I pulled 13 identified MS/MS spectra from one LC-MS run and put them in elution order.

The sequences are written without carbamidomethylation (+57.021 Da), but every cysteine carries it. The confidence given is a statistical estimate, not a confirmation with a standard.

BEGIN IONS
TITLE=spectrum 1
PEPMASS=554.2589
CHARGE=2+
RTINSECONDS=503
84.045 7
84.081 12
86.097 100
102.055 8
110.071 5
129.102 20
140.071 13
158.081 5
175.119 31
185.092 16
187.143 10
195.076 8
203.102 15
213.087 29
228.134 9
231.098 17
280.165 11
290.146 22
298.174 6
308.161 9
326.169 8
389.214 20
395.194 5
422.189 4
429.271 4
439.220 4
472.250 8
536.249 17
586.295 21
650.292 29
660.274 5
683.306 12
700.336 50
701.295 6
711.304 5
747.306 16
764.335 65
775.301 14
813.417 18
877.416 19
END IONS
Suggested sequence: ETINNM(ox)VDR
Confidence: 99%
Error: +0.6 ppm | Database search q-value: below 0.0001
Fragment ions:
  84.045 E-H2O immonium
  86.097 L/I immonium
  102.055 a1
  175.119 y1
  203.102 a2
  213.087 b2-H2O
  228.134 internal IN
  231.098 b2
  290.146 y2
  326.169 b3-H2O
  389.214 y3
  472.250 y4-CH4SO
  536.249 y4
  586.295 y5-CH4SO
  650.292 y5
  700.336 y6-CH4SO
  701.295 b6-H2O
  747.306 y6-NH3
  764.335 y6
  813.417 y7-CH4SO
  877.416 y7

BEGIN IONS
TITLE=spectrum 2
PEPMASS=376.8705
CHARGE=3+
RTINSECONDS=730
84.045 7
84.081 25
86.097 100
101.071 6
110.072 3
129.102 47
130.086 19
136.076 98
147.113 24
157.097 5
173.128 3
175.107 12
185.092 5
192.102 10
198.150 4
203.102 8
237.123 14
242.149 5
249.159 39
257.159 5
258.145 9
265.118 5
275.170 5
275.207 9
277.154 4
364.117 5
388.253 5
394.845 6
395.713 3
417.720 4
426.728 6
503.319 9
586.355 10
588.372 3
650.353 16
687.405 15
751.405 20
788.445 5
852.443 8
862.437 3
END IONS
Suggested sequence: LYTTM(ox)DLKK
Confidence: 99%
Error: +0.0 ppm | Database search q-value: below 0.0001
Fragment ions:
  84.081 K-NH3 immonium
  86.097 L/I immonium
  129.102 y1-H2O
  130.086 y1-NH3
  136.076 Y immonium
  147.113 y1
  175.107 internal TT-CO
  185.092 internal TT-H2O
  203.102 internal TT
  237.123 internal YT-CO
  249.159 a2
  265.118 internal YT
  275.207 y2
  277.154 b2
  364.117 internal TM(ox)D
  417.720 y7-H2O^2+
  426.728 y7^2+
  503.319 y4
  586.355 y5-CH4SO
  650.353 y5
  687.405 y6-CH4SO
  751.405 y6
  788.445 y7-CH4SO
  852.443 y7

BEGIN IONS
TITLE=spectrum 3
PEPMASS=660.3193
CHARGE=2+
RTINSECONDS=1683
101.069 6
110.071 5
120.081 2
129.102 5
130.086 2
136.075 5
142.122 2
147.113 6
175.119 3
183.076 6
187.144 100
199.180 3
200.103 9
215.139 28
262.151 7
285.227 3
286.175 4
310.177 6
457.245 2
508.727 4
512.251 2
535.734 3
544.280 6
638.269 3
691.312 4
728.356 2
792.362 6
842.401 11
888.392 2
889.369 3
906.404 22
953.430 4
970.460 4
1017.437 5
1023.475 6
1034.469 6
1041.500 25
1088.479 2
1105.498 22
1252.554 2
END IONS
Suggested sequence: TIAQNTM(ox)SFYK
Confidence: 99%
Error: +1.0 ppm | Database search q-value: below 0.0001
Fragment ions:
  120.081 F immonium
  129.102 y1-H2O
  130.086 y1-NH3
  136.075 Y immonium
  147.113 y1
  187.144 a2
  200.103 internal AQ
  215.139 b2
  286.175 b3
  310.177 y2
  457.245 y3
  508.727 y8-H2O^2+
  544.280 y4
  691.312 y5
  792.362 y6
  842.401 y7-CH4SO
  888.392 y7-H2O
  889.369 y7-NH3
  906.404 y7
  970.460 y8-CH4SO
  1017.437 y8-NH3
  1034.469 y8
  1041.500 y9-CH4SO
  1088.479 y9-NH3
  1105.498 y9

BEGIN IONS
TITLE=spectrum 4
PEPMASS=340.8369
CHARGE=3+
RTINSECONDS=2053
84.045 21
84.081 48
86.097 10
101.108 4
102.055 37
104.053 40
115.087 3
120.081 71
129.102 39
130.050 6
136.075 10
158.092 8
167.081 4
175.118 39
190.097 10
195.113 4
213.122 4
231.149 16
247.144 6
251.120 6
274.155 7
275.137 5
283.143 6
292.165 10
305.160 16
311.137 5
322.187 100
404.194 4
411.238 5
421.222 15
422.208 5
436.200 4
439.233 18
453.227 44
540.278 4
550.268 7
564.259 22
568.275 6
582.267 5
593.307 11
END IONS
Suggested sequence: KYFEMFR
Confidence: 99%
Error: -1.0 ppm | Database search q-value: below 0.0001
Fragment ions:
  84.045 E-H2O immonium
  84.081 K-NH3 immonium
  101.108 a1
  102.055 E immonium
  104.053 M immonium
  120.081 F immonium
  136.075 Y immonium
  158.092 y1-NH3
  175.118 y1
  274.155 b2-H2O
  275.137 b2-NH3
  283.143 internal YF-CO
  292.165 b2
  305.160 y2-NH3
  311.137 internal YF
  322.187 y2
  411.238 a3
  421.222 b3-H2O
  422.208 b3-NH3
  436.200 y3-NH3
  439.233 b3
  453.227 y3
  540.278 a4
  550.268 b4-H2O
  564.259 y4-H2O
  568.275 b4
  582.267 y4

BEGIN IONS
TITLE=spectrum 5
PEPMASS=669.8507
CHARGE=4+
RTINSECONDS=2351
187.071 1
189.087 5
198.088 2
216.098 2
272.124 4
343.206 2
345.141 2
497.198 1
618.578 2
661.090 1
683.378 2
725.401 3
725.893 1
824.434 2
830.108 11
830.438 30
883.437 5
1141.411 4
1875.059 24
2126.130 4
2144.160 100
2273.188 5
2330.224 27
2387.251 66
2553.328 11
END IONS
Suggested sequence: STTGGEPGDIGRVPTVLRPGGNAQPSR
Confidence: 90%
Error: -0.1 ppm | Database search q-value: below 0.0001
Fragment ions:
  187.071 internal GE
  189.087 b2
  198.088 internal TGG-H2O
  216.098 internal TGG
  272.124 b3-H2O
  345.141 internal TGGE
  725.401 y14^2+
  830.108 y25^3+
  830.438 y25^3+ isotope
  883.437 y9
  1875.059 y18
  2126.130 y21-H2O
  2144.160 y21
  2273.188 y22
  2330.224 y23
  2387.251 y24

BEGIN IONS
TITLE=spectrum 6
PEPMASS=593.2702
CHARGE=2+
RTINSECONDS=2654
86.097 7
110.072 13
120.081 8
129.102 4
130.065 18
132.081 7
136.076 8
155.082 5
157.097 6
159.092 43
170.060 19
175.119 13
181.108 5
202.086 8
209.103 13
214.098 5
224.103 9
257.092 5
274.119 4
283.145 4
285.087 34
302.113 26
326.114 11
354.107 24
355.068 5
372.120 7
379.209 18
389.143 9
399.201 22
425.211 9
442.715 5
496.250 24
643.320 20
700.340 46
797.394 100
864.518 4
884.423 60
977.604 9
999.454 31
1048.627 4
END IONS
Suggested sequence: WDSPGFASYR
Confidence: 99%
Error: +0.7 ppm | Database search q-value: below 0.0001
Fragment ions:
  120.081 F immonium
  136.076 Y immonium
  155.082 internal PG
  159.092 W immonium
  175.119 y1
  274.119 a2
  302.113 b2
  389.143 b3
  399.201 y7^2+
  425.211 y3
  442.715 y8^2+
  496.250 y4
  643.320 y5
  700.340 y6
  797.394 y7
  884.423 y8
  999.454 y9

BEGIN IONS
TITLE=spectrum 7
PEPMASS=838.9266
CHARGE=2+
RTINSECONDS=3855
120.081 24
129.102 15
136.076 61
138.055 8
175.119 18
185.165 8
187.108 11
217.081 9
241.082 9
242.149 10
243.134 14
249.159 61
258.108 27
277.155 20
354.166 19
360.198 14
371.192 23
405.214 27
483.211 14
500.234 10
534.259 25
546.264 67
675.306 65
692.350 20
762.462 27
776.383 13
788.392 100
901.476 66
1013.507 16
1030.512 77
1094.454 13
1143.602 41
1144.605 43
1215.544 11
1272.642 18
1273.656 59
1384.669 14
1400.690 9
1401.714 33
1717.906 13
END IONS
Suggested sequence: YIQELEILEGENAR
Confidence: 99%
Error: -1.8 ppm | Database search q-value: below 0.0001
Fragment ions:
  136.076 Y immonium
  175.119 y1
  242.149 internal IQ
  243.134 internal EL
  249.159 a2
  258.108 internal QE
  277.155 b2
  360.198 y3
  371.192 internal IQE
  405.214 b3
  500.234 internal QELE
  534.259 b4
  546.264 y5
  675.306 y6
  776.383 b6
  788.392 y7
  901.476 y8
  1030.512 y9
  1143.602 y10
  1144.605 y10 isotope
  1272.642 y11

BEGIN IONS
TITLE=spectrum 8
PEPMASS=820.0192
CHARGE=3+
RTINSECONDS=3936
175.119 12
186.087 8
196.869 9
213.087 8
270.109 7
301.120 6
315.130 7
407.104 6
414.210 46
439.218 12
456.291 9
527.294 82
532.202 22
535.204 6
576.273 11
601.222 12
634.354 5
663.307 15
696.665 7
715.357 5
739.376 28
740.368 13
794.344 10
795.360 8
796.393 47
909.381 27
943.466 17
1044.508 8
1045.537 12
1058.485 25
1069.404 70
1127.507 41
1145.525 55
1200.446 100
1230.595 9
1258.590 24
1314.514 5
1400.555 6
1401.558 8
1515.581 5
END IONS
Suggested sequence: RAADIPDGFDSIMCDMSHYEK
Confidence: 99%
Error: -1.7 ppm | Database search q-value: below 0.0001
Fragment ions:
  213.087 internal PD
  270.109 internal PDG
  407.104 internal MCD
  414.210 b4
  439.218 y3
  527.294 b5
  532.202 internal PDGFD
  535.204 y8^2+
  576.273 y4
  663.307 y5
  739.376 b7
  794.344 y6
  796.393 b8
  909.381 y7
  943.466 b9
  1058.485 b10
  1069.404 y8
  1127.507 b11-H2O
  1145.525 b11
  1200.446 y9
  1258.590 b12
  1400.555 y11
  1401.558 y11 isotope
  1515.581 y12

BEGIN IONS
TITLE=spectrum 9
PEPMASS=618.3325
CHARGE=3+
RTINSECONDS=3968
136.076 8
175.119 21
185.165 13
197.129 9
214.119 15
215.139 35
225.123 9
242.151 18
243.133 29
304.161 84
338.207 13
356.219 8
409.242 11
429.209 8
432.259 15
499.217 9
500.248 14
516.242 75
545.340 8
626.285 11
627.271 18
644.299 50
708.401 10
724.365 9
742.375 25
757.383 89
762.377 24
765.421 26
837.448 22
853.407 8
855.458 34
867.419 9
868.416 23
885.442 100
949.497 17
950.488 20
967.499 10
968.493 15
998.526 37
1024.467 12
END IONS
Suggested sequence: ELIASGGNLLQIQPDER
Confidence: 99%
Error: +3.6 ppm | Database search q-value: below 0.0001
Fragment ions:
  175.119 y1
  215.139 a2
  225.123 b2-H2O
  242.151 internal LQ
  243.133 b2
  304.161 y2
  338.207 b3-H2O
  356.219 b3
  409.242 b4-H2O
  499.217 y4-NH3
  516.242 y4
  626.285 y5-H2O
  627.271 y5-NH3
  644.299 y5
  724.365 b8-H2O
  742.375 b8
  757.383 y6
  837.448 b9-H2O
  855.458 b9
  868.416 y7-NH3
  885.442 y7
  998.526 y8

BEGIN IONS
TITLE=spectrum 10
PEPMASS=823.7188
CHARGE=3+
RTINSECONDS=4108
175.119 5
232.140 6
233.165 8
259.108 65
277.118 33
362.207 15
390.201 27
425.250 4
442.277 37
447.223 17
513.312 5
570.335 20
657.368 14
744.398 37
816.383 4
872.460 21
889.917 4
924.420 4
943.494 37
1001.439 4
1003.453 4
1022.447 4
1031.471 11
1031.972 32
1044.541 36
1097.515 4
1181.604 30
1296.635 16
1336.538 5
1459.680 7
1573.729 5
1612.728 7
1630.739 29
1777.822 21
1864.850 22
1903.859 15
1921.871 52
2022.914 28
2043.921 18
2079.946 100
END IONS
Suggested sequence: (ac)-SFIGTGSFGNYDHTAQSSGAPLGR
Confidence: 99%
Error: -0.4 ppm | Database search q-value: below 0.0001
Fragment ions:
  175.119 y1
  232.140 y2
  259.108 b2-H2O
  277.118 b2
  362.207 a3
  390.201 b3
  425.250 y4-NH3
  442.277 y4
  447.223 b4
  513.312 y5
  570.335 y6
  657.368 y7
  744.398 y8
  872.460 y9
  924.420 y18-NH3^2+
  943.494 y10
  1003.453 y20-NH3^2+
  1031.471 y21-H2O^2+
  1044.541 y11
  1181.604 y12
  1296.635 y13
  1459.680 y14
  1573.729 y15
  1777.822 y17
  1864.850 y18
  1903.859 y19-H2O
  1921.871 y19
  2022.914 y20
  2079.946 y21

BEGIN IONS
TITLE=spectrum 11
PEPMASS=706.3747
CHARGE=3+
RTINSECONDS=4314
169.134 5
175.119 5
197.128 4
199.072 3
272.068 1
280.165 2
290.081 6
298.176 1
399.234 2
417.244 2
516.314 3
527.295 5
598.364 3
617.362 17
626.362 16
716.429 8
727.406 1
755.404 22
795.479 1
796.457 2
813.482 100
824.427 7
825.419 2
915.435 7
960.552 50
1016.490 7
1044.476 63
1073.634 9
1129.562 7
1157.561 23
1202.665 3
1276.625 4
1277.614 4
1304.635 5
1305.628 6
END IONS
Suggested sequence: RLEAGVECEIFPVTVLER
Confidence: 99%
Error: +1.7 ppm | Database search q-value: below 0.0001
Fragment ions:
  169.134 internal PV-CO
  175.119 y1
  197.128 internal PV
  272.068 internal EC-H2O
  280.165 internal PVT-H2O
  290.081 internal EC
  298.176 internal PVT
  399.234 b3
  417.244 y3
  516.314 y4
  527.295 b5
  598.364 a6
  617.362 y5
  626.362 b6
  716.429 y6
  727.406 a7
  755.404 b7
  795.479 y7-H2O
  796.457 y7-NH3
  813.482 y7
  824.427 y14^2+
  915.435 b8
  960.552 y8
  1044.476 b9
  1073.634 y9
  1129.562 a10
  1157.561 b10
  1304.635 b11
  1305.628 b11 isotope

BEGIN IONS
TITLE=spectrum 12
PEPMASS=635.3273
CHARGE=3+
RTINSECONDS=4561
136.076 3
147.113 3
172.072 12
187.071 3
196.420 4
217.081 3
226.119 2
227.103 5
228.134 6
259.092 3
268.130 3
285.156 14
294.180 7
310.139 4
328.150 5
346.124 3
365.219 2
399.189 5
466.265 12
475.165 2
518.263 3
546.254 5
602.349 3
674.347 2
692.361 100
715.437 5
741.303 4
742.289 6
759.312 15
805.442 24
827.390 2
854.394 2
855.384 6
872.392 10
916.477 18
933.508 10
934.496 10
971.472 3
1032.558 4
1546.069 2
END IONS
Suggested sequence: NGISEEELVQLPETAFK
Confidence: 99%
Error: +1.4 ppm | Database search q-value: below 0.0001
Fragment ions:
  147.113 y1
  172.072 b2
  217.081 internal SE
  227.103 internal PE
  228.134 internal VQ
  259.092 internal EE
  268.130 b3-NH3
  285.156 b3
  294.180 y2
  310.139 internal PET-H2O
  328.150 internal PET
  346.124 internal SEE
  365.219 y3
  399.189 internal PETA
  466.265 y4
  475.165 internal SEEE
  546.254 internal PETAF
  674.347 y6-H2O
  692.361 y6
  741.303 b7-H2O
  742.289 b7-NH3
  759.312 b7
  805.442 y7
  854.394 b8-H2O
  855.384 b8-NH3
  872.392 b8
  916.477 y8-NH3
  933.508 y8
  971.472 b9
  1032.558 y9

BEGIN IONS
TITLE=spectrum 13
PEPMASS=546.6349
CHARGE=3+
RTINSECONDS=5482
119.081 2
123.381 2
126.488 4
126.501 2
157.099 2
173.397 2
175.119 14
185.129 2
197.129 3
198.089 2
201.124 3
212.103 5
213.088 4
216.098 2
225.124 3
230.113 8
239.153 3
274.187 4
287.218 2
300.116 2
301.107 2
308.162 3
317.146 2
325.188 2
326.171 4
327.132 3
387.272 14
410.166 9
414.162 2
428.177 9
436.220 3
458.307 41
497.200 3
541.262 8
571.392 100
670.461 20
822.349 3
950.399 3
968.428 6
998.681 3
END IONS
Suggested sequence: (pyro)-QLTQSPDNTVLALVR
Confidence: 99%
Error: +2.7 ppm | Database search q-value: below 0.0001
Fragment ions:
  175.119 y1
  185.129 internal LA
  197.129 a2
  198.089 internal QS-H2O
  201.124 internal TV
  212.103 internal TQ-H2O
  213.088 internal PD
  216.098 internal QS
  225.124 b2
  230.113 internal TQ
  274.187 y2
  300.116 internal SPD
  308.162 b3-H2O
  317.146 internal TQS
  326.171 b3
  327.132 internal PDN
  387.272 y3
  414.162 internal SPDN
  428.177 internal QSPD
  436.220 b4-H2O
  458.307 y4
  541.262 b5
  571.392 y5
  670.461 y6
  968.428 b9

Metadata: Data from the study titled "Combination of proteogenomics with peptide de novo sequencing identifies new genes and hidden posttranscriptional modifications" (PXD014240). The sample derives from Sordaria macrospora. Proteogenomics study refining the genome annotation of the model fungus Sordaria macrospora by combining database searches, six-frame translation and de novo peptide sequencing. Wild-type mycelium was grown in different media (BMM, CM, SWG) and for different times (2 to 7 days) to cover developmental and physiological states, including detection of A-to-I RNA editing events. Experimental condition: strain: R19027 (wild type); genotype: wild type; genome: PRJNA391581; material: mycelium; time: 7 days; medium: BMM liquid medium; method: trypsin digestion, pH 8. Peptides were produced with trypsin as the protease.